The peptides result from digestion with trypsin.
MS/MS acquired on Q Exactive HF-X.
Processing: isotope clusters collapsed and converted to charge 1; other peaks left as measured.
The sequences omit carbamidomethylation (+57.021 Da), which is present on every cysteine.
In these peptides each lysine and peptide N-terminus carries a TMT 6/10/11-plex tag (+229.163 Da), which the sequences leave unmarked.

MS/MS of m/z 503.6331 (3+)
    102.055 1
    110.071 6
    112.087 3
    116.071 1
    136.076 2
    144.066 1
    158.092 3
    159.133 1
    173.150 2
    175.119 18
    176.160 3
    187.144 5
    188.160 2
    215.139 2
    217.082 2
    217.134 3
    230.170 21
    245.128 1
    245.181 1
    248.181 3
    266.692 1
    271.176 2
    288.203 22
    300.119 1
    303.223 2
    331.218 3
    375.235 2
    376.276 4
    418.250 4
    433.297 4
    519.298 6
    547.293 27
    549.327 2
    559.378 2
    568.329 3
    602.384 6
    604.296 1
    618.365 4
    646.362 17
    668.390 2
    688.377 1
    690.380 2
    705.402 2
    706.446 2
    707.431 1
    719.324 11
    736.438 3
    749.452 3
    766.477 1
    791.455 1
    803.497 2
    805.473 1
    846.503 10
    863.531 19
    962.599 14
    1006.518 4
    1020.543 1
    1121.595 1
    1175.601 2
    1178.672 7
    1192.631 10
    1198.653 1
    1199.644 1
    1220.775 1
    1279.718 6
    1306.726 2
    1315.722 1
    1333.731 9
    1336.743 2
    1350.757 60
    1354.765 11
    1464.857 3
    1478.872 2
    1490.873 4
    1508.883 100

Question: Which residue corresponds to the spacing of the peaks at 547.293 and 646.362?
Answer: Subtraction gives 99.069, which matches the residue mass of valine (V) (99.068).

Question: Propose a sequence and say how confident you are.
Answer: TSEVPFSKR
Match probability: 99%

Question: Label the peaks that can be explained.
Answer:
m/z 102.055: immonium E
m/z 112.087: immonium R-NH3
m/z 158.092: y1-NH3
m/z 175.119: y1
m/z 230.170: cleaved tag
m/z 266.692: y2++
m/z 303.223: a1
m/z 331.218: b1
m/z 418.250: b2
m/z 519.298: a3
m/z 547.293: b3
m/z 602.384: y3-NH3
m/z 618.365: a4
m/z 646.362: b4
m/z 749.452: y4-NH3
m/z 766.477: y4
m/z 846.503: y5-NH3
m/z 863.531: y5
m/z 962.599: y6
m/z 1178.672: y8
m/z 1508.883: p

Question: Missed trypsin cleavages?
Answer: 1; cleavage was missed after K8.

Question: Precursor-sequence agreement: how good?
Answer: Taking 503.6328 as the calculated m/z, the error equals +0.7 ppm.

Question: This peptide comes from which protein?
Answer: Large ribosomal subunit protein eL22 (RPL22, P35268), residues 73 to 81.

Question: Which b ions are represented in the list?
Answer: b1, b2, b3 and b4.